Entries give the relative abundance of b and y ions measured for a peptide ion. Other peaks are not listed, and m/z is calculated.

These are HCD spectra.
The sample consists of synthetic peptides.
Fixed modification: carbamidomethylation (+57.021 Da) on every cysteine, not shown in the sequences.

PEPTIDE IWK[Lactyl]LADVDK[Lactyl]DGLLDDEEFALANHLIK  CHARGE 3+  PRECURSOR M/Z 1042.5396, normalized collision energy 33
147.113[619] y1
260.197[294] y2
300.171[384] b2
500.287[999] b3
510.340[176] y4
624.383[228] y5
693.351[282] b11^2+
695.420[419] y6
808.504[286] y7
1026.609[411] y9
1284.695[245] y11
1399.722[311] y12
1514.749[373] y13
1627.833[298] y14

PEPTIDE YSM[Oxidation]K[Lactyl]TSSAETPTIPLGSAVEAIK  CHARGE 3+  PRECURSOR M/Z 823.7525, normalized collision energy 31
147.113[135] y1
251.103[51] b2
260.197[24] y2
398.138[29] b3
437.187[36] b7^2+
460.277[84] y4
492.790[326] y10^2+
537.226[72] b9^2+
559.345[43] y5
587.750[136] b10^2+
598.254[54] b4
630.382[17] y6
699.302[60] b5
717.414[27] y7
763.427[132] y15^2+
774.436[219] y8
873.366[46] b7
887.520[86] y9
920.438[35] b17^2+
944.403[57] b8
984.572[999] y10
1036.560[22] y20^2+
1073.446[36] b9
1097.656[36] y11
1174.493[33] b10
1295.757[124] y13
1372.594[5] b12
1485.678[11] b13

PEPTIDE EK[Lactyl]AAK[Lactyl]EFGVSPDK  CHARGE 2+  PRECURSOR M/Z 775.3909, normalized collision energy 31
147.113[397] y1
262.140[135] y2
330.166[467] b2
359.193[630] y3
401.203[436] b3
446.225[999] y4
472.240[197] b4
503.248[14] b8^2+
539.774[221] y9^2+
545.293[148] y5
596.298[8] b10^2+
602.314[356] y6
610.812[14] y11^2+
672.356[30] b5
702.338[12] b12^2+
710.870[21] y12^2+
749.383[698] y7
878.425[450] y8
1078.542[448] y9
1149.579[513] y10
1220.616[755] y11